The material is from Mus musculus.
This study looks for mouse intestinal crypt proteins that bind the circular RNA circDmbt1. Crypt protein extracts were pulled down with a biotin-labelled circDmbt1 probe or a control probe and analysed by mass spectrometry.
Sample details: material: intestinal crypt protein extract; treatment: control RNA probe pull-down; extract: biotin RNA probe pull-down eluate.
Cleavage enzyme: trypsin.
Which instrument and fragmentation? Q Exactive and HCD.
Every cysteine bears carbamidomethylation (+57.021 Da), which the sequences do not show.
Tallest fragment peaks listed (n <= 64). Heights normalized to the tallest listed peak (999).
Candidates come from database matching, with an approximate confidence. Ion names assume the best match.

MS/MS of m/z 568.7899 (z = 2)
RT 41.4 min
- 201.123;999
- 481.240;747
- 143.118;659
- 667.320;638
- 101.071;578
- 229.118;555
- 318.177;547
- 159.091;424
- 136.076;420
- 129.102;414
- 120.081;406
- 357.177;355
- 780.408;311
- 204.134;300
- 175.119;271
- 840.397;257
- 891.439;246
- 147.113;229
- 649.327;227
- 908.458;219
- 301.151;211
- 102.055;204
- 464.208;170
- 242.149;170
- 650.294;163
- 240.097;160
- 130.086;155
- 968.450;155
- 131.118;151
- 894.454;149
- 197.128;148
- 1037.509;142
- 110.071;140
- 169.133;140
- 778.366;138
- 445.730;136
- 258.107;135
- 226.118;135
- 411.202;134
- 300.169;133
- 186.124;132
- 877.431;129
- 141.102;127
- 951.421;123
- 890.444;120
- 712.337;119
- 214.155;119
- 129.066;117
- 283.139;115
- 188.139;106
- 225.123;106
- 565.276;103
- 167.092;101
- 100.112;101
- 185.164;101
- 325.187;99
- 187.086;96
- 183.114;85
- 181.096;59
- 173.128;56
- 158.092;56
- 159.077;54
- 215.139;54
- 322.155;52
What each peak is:
- 101.071: Q immonium
- 102.055: E immonium
- 129.102: y1-H2O
- 130.086: y1-NH3
- 136.076: Y immonium
- 147.113: y1
- 159.091: W immonium
- 186.124: y2-H2O
- 201.123: a2
- 204.134: y2
- 214.155: internal-QL-CO
- 229.118: b2
- 240.097: internal-EQ-H2O
- 242.149: internal-QL
- 258.107: internal-EQ
- 300.169: y3-H2O
- 301.151: y3-NH3
- 318.177: y3
- 357.177: b3
- 481.240: y4
- 650.294: y5-NH3
- 667.320: y5
- 780.408: y6
- 891.439: y7-NH3
- 908.458: y7
- 1037.509: y8
Top hit: VEQLWYNGK - 0.99
Modified residues: none | Formula: C53H77N13O15 | Theoretical neutral mass: 1135.5662 Da | Precursor error: -0.8 ppm | Explained intensity: 61% | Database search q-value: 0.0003 | Source protein: Diamine oxidase [copper-containing] (Aoc1, Q8JZQ5) | Organism: Mus musculus